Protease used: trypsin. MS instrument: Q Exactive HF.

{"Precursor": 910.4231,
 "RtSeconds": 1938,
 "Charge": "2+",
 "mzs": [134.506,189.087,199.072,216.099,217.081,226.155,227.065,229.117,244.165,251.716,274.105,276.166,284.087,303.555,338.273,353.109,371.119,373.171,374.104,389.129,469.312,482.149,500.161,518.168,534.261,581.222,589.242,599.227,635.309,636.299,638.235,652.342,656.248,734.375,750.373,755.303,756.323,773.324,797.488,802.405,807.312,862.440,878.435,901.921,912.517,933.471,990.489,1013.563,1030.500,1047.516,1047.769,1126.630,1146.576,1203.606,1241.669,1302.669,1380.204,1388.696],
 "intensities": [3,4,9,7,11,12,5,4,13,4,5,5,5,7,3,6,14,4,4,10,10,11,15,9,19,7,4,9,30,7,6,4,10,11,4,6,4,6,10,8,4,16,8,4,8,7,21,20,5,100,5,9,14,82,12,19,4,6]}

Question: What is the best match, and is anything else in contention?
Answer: EDGSEVGVGGAQVTGSNTR
Probability: 0.99

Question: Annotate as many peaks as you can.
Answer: y2 at 276.166, y5 at 534.261, y6 at 635.309, y7 at 734.375, y8 at 862.440, y9 at 933.471, y10 at 990.489, y11 at 1047.516, y12 at 1146.576, y13 at 1203.606, y14 at 1302.669, b4 at 389.129, b5 at 518.168, b8 at 773.324, y11-NH3 at 1030.500, b2-H2O at 227.065, b3-H2O at 284.087, b4-H2O at 371.119, b5-H2O at 500.161, b6-H2O at 599.227, b7-H2O at 656.248, a2 at 217.081, a3 at 274.105, precursor-NH3(2+) at 901.921, internal NT at 216.099, internal EV at 229.117, internal GSEV at 373.171
Further peaks fit a co-eluting peptide: SESQM(ox)DITDINTPKPK (2+, m/z 910.44): y2 at 244.165, y4 at 469.312, y7 at 797.488, b7 at 807.312, y8 at 912.517, y9 at 1013.563, y11 at 1241.669, y12 at 1388.696